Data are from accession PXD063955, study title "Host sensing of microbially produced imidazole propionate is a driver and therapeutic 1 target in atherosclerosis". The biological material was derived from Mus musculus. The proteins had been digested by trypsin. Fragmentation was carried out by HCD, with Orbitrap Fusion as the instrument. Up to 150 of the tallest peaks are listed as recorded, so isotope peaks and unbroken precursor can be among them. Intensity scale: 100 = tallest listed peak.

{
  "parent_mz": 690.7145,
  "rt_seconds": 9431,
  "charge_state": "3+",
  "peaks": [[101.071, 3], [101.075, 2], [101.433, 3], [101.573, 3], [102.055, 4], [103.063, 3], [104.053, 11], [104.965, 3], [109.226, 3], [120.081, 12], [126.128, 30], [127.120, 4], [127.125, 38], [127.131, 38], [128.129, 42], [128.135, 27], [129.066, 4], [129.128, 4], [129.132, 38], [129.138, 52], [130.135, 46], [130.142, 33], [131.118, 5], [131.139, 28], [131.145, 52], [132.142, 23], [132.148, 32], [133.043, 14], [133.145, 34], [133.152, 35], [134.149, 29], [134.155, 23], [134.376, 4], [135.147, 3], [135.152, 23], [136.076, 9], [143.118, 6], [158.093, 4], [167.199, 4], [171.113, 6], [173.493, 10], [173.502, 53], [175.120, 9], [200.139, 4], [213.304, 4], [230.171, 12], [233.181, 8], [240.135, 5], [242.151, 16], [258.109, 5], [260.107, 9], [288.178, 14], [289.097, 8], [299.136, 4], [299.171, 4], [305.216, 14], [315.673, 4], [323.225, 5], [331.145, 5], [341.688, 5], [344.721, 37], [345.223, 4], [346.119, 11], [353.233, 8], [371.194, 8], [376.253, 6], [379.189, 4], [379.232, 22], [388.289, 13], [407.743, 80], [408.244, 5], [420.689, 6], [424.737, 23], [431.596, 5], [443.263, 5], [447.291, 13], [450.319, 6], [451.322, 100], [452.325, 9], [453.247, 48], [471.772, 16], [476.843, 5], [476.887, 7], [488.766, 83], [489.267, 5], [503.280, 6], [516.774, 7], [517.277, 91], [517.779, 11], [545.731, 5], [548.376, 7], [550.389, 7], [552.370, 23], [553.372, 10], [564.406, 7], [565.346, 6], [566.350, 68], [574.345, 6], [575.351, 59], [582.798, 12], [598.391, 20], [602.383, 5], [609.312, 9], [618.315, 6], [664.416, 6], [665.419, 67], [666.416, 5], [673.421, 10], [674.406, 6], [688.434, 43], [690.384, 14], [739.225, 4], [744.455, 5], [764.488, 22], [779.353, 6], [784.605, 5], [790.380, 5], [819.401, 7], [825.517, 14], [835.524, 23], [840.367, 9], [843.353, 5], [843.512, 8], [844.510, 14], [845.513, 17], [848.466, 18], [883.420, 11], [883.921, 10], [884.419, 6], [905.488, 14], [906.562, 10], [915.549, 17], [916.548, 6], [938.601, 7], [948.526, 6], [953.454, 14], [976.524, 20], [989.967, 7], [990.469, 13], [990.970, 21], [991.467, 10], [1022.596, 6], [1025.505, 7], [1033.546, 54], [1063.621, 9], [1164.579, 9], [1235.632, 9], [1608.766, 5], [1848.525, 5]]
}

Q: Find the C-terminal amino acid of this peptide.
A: K, that is, lysine.

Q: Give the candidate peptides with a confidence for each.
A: [+304.2071]-AAQLC[+57.0215]GAGMAAVVDK[+304.2071] [almost certain, 99%]

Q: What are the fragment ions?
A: 451.322 y1, 566.350 y2, 665.419 y3, 764.488 y4, 835.524 y5, 906.562 y6, 376.253 b1, 447.291 b2, 575.351 b3, 688.434 b4, 848.466 b5, 905.488 b6, 976.524 b7, 1033.546 b8, 1164.579 b9, 1235.632 b10, 948.526 a7, 242.151 internal AAV, 260.107 internal AGM, 289.097 internal C[+57.0215]GA, 331.145 internal LC[+57.0215]G, 346.119 internal C[+57.0215]GAG, 101.071 imm. Q, 104.053 imm. M, 133.043 imm. C(cam), 305.216 whole tag, 126.128 reporter ion, 127.120 reporter ion, 127.125 reporter ion, 127.131 reporter ion, 128.129 reporter ion, 128.135 reporter ion, 129.128 reporter ion, 129.132 reporter ion, 129.138 reporter ion, 130.135 reporter ion, 130.142 reporter ion, 131.139 reporter ion, 131.145 reporter ion, 132.142 reporter ion, 132.148 reporter ion, 133.145 reporter ion, 133.152 reporter ion, 134.149 reporter ion, 134.155 reporter ion, 135.147 reporter ion, 135.152 reporter ion, 452.325 y1 13C, 666.416 y3 13C